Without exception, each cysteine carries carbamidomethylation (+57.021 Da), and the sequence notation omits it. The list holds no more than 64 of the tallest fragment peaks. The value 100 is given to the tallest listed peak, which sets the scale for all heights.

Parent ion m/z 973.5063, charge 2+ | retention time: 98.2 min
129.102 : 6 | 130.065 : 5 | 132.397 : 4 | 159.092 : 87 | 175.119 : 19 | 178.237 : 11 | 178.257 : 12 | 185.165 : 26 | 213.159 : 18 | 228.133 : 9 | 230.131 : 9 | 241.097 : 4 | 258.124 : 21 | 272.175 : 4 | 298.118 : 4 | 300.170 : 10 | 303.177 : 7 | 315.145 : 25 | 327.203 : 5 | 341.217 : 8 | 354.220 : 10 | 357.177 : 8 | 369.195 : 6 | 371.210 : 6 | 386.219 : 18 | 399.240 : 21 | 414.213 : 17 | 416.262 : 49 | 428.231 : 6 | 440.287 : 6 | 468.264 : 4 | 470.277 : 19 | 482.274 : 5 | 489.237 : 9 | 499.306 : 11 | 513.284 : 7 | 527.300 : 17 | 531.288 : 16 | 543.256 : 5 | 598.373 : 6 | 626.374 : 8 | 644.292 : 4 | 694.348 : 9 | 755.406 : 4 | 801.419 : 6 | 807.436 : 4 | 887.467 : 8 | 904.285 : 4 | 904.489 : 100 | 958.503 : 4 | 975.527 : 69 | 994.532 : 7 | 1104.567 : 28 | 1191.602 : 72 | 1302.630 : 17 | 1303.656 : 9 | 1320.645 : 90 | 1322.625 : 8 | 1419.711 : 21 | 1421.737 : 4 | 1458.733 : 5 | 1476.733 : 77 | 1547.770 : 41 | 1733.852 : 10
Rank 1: VIWAGVESEAPLYDLQR - 99%
Modifications: none; Formula: C89H136N22O27; Precursor mass error: +1.8 ppm; Share of listed intensity explained: 85%; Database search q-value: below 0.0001; Measured neutral mass: 1944.998 Da; Residues whose order the peaks leave open: V1-I2
Explained peaks:
129.102 : 6 "none" | 130.065 : 5 "none" | 132.397 : 4 "none" | 159.092 : 87 "immonium W" | 175.119 : 19 "y1+" | 178.237 : 11 "none" | 178.257 : 12 "none" | 185.165 : 26 "a2+" | 213.159 : 18 "b2+" | 228.133 : 9 "int AGV" | 230.131 : 9 "int WA-CO" | 241.097 : 4 "none" | 258.124 : 21 "int WA" | 272.175 : 4 "int IW-CO" | 298.118 : 4 "none" | 300.170 : 10 "int IW" | 303.177 : 7 "y2+" | 315.145 : 25 "int WAG" | 327.203 : 5 "none" | 341.217 : 8 "none" | 354.220 : 10 "none" | 357.177 : 8 "int DLQ" | 369.195 : 6 "none" | 371.210 : 6 "int IWA" | 386.219 : 18 "none" | 399.240 : 21 "b3+" | 414.213 : 17 "int WAGV" | 416.262 : 49 "y3+" | 428.231 : 6 "int IWAG" | 440.287 : 6 "none" | 468.264 : 4 "none" | 470.277 : 19 "b4+" | 482.274 : 5 "none" | 489.237 : 9 "int PLYD" | 499.306 : 11 "a5+" | 513.284 : 7 "none" | 527.300 : 17 "b5+" | 531.288 : 16 "y4+" | 543.256 : 5 "none" | 598.373 : 6 "none" | 626.374 : 8 "none" | 644.292 : 4 "none" | 694.348 : 9 "y5+" | 755.406 : 4 "b7+" | 801.419 : 6 "none" | 807.436 : 4 "y6+" | 887.467 : 8 "y7-NH3+" | 904.285 : 4 "none" | 904.489 : 100 "y7+" | 958.503 : 4 "y8-NH3+" | 975.527 : 69 "y8+" | 994.532 : 7 "none" | 1104.567 : 28 "y9+" | 1191.602 : 72 "y10+" | 1302.630 : 17 "y11-H2O+" | 1303.656 : 9 "none" | 1320.645 : 90 "y11+" | 1322.625 : 8 "none" | 1419.711 : 21 "y12+" | 1421.737 : 4 "none" | 1458.733 : 5 "y13-H2O+" | 1476.733 : 77 "y13+" | 1547.770 : 41 "y14+" | 1733.852 : 10 "y15+"

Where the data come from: The biological material was derived from Moorella thermoacetica ATCC 39073. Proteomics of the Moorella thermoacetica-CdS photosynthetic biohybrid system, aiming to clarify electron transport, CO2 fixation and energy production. Conditions of this sample: strain: ATCC 39073. Proteins were proteolysed with trypsin. MS instrument: Orbitrap Fusion Lumos | fragmentation: HCD.